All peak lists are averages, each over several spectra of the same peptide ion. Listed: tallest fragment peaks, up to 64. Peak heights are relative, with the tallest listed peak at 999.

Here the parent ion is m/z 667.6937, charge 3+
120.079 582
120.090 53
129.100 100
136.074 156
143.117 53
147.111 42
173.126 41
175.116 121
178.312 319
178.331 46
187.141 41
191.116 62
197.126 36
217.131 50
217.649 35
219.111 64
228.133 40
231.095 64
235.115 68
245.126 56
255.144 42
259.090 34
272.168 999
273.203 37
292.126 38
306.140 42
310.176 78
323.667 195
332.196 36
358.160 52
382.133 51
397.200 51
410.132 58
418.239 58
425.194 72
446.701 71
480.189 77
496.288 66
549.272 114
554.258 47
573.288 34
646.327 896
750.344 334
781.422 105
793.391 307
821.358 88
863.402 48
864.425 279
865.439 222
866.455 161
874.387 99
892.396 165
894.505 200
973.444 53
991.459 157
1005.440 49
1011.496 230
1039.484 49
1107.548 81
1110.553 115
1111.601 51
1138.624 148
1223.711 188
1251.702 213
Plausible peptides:
- AAGSRPIQLPFIPHEDPR | highly likely
Monoisotopic mass: 2000.0592 Da; Intensity explained: 39%; Bond coverage: 7 of 17; Source protein: Dihydrolipoyl dehydrogenase (lpdA, P0A9P0); Position in protein: 144-161; Taxon: Escherichia coli; Order taken from the database: A1-Q8, P13-D16
Peak identities:
272.168,y2+
120.079,Imm-F
750.344,y6+
865.439,b16++
1251.702,b12+
894.505,b9+
1223.711,a12+
1138.624,b11+
175.116,y1+
781.422,b8+
1107.548,y9+
496.288,b10++
382.133,internal HED
255.144,y2-NH3+

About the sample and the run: Species of origin: Escherichia coli. Note that fragmentation was by HCD.